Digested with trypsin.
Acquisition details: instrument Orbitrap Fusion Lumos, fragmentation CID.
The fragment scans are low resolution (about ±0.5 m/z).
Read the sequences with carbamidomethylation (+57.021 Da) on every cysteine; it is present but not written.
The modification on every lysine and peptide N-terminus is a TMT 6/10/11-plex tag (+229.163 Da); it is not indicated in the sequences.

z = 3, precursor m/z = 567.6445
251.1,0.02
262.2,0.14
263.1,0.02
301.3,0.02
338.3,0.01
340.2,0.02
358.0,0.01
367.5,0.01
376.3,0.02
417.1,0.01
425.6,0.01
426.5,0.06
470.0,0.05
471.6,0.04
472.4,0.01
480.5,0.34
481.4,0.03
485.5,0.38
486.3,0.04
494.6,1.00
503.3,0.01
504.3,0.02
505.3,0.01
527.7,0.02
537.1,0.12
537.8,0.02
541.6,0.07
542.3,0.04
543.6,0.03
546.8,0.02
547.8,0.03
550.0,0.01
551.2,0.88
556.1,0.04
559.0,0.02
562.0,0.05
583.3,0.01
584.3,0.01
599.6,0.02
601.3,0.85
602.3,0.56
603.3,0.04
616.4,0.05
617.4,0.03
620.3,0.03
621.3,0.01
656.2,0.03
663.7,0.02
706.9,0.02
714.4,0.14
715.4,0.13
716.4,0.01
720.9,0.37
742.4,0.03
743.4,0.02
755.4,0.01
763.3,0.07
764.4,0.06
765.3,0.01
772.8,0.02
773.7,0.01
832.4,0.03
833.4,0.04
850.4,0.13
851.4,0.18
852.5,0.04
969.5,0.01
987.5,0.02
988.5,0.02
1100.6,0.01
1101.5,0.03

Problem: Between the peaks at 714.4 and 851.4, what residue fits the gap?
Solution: Taking the difference yields 137.0, in agreement with histidine (H), residue mass 137.1.

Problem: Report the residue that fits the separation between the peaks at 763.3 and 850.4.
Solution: The separation is 87.1, consistent with serine (S) at residue mass 87.0.

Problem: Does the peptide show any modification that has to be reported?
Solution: Negative.

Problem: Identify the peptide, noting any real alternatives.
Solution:
  ESGLFSHLPLESR | 0.99

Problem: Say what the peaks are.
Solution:
262.2	y2
601.3	y5
714.4	y6
851.4	y7
426.5	y7++
616.4	b4
763.3	b5
850.4	b6
987.5	b7
494.6	b7++
1100.6	b8
551.2	b8++
720.9	b11++
833.4	y7-H2O
832.4	b6-H2O
485.5	b7-H2O++
852.5	y7 M+1

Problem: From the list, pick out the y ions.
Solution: y2, y5, y6 and y7.

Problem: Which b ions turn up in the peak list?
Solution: b4, b5, b6, b7, b8 and b11.